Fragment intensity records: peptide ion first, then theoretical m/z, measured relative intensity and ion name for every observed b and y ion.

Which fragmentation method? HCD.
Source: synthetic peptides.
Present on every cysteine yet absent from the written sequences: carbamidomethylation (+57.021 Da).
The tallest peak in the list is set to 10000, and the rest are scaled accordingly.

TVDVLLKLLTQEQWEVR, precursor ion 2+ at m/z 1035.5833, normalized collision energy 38
    175.119 = 1700 [y1]
    201.123 = 2400 [b2]
    274.187 = 1899 [y2]
    316.150 = 10000 [b3]
    403.230 = 500 [y3]
    415.219 = 5200 [b4]
    528.303 = 2200 [b5]
    589.309 = 800 [y4]
    641.387 = 500 [b6]
    715.394 = 500 [y11++]
    717.368 = 1700 [y5]
    769.482 = 100 [b7]
    771.936 = 300 [y12++]
    846.410 = 1100 [y6]
    882.566 = 1100 [b8]
    974.469 = 1600 [y7]
    995.650 = 300 [b9]
    1075.517 = 4700 [y8]
    1188.601 = 6001 [y9]
    1301.685 = 7100 [y10]
    1429.780 = 4099 [y11]
    1542.864 = 2100 [y12]
    1655.948 = 800 [y13]

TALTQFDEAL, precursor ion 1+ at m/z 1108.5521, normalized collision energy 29
    173.092 = 6665 [b2]
    286.176 = 10000 [b3]
    387.224 = 7739 [b4]
    515.282 = 7500 [b5]
    662.351 = 6548 [b6]
    777.378 = 7144 [b7]
    906.420 = 5000 [b8]
    977.457 = 3691 [b9]

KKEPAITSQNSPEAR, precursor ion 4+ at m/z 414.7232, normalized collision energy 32
    129.102 = 1300 [b2++]
    175.119 = 1600 [y1]
    188.103 = 200 [y3++]
    236.629 = 2100 [y4++]
    246.156 = 4600 [y2]
    257.197 = 400 [b2]
    277.668 = 400 [b5++]
    280.145 = 100 [y5++]
    334.211 = 300 [b6++]
    375.199 = 2300 [y3]
    384.734 = 400 [b7++]
    386.240 = 400 [b3]
    428.250 = 500 [b8++]
    472.251 = 10000 [y4]
    492.280 = 700 [b9++]
    549.301 = 500 [b10++]
    554.330 = 700 [b5]
    559.283 = 1000 [y5]
    667.414 = 700 [b6]
    673.326 = 500 [y6]
    768.461 = 400 [b7]
    855.493 = 300 [b8]
    983.552 = 300 [b9]